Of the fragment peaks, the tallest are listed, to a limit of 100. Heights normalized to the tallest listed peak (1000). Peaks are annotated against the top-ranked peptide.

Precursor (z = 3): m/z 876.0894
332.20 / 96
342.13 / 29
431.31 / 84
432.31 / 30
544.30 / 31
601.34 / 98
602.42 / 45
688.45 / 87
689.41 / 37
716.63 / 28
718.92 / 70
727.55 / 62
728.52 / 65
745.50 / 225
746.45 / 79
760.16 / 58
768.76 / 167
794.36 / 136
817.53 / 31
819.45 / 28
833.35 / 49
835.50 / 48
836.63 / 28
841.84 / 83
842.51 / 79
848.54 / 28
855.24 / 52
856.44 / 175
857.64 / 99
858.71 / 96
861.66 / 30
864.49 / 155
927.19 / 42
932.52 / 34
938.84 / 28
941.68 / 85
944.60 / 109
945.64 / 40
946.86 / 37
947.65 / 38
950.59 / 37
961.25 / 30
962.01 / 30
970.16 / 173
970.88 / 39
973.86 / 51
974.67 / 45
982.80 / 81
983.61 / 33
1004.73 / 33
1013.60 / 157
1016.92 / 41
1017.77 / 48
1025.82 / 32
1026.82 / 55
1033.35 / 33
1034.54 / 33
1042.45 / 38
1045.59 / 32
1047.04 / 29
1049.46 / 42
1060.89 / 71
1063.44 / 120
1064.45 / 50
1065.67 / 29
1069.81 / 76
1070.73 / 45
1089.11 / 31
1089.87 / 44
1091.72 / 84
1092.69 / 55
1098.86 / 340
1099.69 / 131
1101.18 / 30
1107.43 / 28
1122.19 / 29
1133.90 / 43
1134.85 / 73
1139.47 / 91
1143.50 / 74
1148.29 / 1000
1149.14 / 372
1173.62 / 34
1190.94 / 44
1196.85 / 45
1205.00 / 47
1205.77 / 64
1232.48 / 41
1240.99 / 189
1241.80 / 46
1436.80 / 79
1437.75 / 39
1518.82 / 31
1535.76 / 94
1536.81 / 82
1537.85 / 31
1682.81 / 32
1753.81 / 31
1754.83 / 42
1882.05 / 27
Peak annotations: 332.20 = y3 +NAK; 431.31 = y4 +V; 544.30 = y5 +I; 601.34 = y6 +G; 688.45 = y7 +S; 745.50 = y8 +G; 944.60 = y10 +AQ; 1091.72 = y11 +F; 982.80 = y19++; 1069.81 = y21++ +SS; 835.50 = b8; 950.59 = b9 +D; 1063.44 = b10 +I; 1436.80 = b13 +DEE; 718.92 = b13++; 1535.76 = b14 +V; 768.76 = b14++; 1682.81 = b15 +F; 841.84 = b15++; 1753.81 = b16 +A; 941.68 = b17++ +Q; 970.16 = b18++ +G; 1013.60 = b19++ +S; 1098.86 = b21++ +GI; 1148.29 = b22++ +V; 1240.99 = b24++ +NA; 727.55 = y8-H2O; 856.44 = y9-NH3; 1045.59 = b10-H2O; 432.31 = y4 isotope; 602.42 = y6 isotope; 689.41 = y7 isotope; 746.45 = y8 isotope; 836.63 = b8 isotope; 945.64 = y10 isotope; 1064.45 = b10 isotope; 1092.69 = y11 isotope; 1437.75 = b13 isotope; 1536.81 = b14 isotope; 1754.83 = b16 isotope
What it could be:
  DILM[+15.9949]SSATDIDEEVFAQGSGIVNAK | 99%
Formula: C111H180N28O43S; Mass error: -0.6 ppm; Explained intensity: 58%; Bond coverage: 16 of 24; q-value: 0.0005; Neutral mass: 2625.246 Da

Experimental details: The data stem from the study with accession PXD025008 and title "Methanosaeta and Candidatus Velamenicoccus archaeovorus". Recorded for this sample: run type: fraction series; organism: Methanosaeta and Candidatus Velamenicoccus archaeovorus (enrichment culture); material: cells; medium: methanogenic medium with limonene as carbon source; fraction: gel slice 02. The digesting enzyme was trypsin. Spectra from LTQ Orbitrap Velos, fragmentation method CID. Fragment masses are of low resolution, good to about 0.5 m/z.